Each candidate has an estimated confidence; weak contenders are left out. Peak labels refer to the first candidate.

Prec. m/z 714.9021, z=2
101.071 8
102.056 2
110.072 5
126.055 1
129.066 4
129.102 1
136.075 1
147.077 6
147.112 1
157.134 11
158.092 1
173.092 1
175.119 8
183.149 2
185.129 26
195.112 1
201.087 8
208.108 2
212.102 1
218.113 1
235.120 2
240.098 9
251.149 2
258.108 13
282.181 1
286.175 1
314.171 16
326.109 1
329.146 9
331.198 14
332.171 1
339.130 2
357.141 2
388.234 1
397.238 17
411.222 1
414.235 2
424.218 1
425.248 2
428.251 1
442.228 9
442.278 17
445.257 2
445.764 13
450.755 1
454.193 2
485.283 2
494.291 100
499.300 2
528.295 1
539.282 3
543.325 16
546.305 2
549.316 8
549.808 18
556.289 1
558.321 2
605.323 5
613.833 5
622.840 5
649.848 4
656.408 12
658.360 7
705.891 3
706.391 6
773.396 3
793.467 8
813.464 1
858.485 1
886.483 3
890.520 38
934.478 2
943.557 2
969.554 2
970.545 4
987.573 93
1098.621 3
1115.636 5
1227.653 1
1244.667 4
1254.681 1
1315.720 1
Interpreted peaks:
- y1+, 175.12
- y4+, 442.28
- y5+, 543.33
- y6+, 656.41
- y7+, 793.47
- y7++, 397.24
- y8+, 890.52
- y8++, 445.76
- y9+, 987.57
- y9++, 494.29
- y10+, 1115.64
- y10++, 558.32
- y11+, 1244.67
- y11++, 622.84
- y12+, 1315.72
- y12++, 658.36
- b2+, 185.13
- b3+, 314.17
- b4+, 442.23
- b5+, 539.28
- b7+, 773.40
- b8+, 886.48
- b12+, 1254.68
- y1-NH3+, 158.09
- y4-NH3+, 425.25
- y7-H2O++, 388.23
- y9-NH3+, 970.55
- y9-H2O++, 485.28
- y10-H2O++, 549.32
- y10-NH3++, 549.81
- y11-NH3+, 1227.65
- y11-H2O++, 613.83
- y12-NH3++, 649.85
- b4-H2O+, 424.22
- a2+, 157.13
- a3+, 286.18
- a4+, 414.24
- a8+, 858.49
- precursor-H2O++, 705.89
- precursor-NH3++, 706.39
- internal-AE-CO, 173.09
- internal-PP, 195.11
- internal-AE, 201.09
- internal-PH, 235.12
- internal-EQ-H2O, 240.10
- internal-HL, 251.15
- internal-EQ, 258.11
- internal-AEQ, 329.15
- internal-PPH, 332.17
- internal-PPHL, 445.26
- internal-PPHLT, 546.31
- immonium Q, 101.07
- immonium E, 102.06
- immonium H, 110.07
Plausible peptides: {"IAEQPPHLTPGIR": 0.99}
Modifications: none
Elemental formula: C64H105N19O18
Calculated mass: 1427.7885 Da
Source protein: Phosphoserine phosphatase (PSPH, P78330)
Location: 80-92
Residues whose order the peaks leave open: P10-I12

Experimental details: Organism: Homo sapiens. Recorded for this sample: run type: fraction series; strain: Hep3B; material: cells; health: hepatocellular carcinoma; method: Q Exactive, data-dependent LC-MS/MS; fraction: fraction 4. Fragmentation mode: HCD.